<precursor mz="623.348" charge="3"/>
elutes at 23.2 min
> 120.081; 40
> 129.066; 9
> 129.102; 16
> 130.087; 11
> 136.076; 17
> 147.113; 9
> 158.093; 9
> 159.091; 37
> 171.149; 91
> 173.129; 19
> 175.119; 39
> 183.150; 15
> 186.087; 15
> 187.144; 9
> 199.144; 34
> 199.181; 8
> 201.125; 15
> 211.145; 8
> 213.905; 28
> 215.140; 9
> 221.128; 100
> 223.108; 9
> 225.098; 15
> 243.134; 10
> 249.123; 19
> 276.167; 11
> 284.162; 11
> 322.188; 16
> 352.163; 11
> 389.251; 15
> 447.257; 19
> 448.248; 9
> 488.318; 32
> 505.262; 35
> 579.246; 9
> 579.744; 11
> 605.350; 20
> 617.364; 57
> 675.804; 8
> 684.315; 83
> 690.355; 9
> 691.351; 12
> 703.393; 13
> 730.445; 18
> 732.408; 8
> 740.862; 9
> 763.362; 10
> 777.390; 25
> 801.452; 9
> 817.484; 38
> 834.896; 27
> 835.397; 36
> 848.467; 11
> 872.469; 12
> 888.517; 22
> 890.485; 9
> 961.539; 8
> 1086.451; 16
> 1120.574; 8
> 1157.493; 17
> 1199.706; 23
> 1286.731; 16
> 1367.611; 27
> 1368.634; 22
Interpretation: TFPVHSPTLASIEVLTR (firm)
Molecular formula: C85H138N22O25 | Intensity explained: 35% | Cleavages seen: 11 of 16 | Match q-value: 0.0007 | Residues whose order the peaks leave open: T1-F2, P3-H5, P7-L9
Peak annotations:
m/z 221.128: a2
m/z 617.364: y5
m/z 120.081: immonium F
m/z 175.119: y1
m/z 817.484: y7
m/z 488.318: y4
m/z 1199.706: y11
m/z 888.517: y8
m/z 249.123: b2
m/z 730.445: y6
m/z 1286.731: y12
m/z 389.251: y3
m/z 703.393: y13-H2O++
m/z 276.167: y2
m/z 158.093: y1-NH3
m/z 801.452: y15-H2O++
m/z 1120.574: b11-H2O

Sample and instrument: Protease used: trypsin. The spectra come from Q Exactive HF, and fragmentation was by HCD.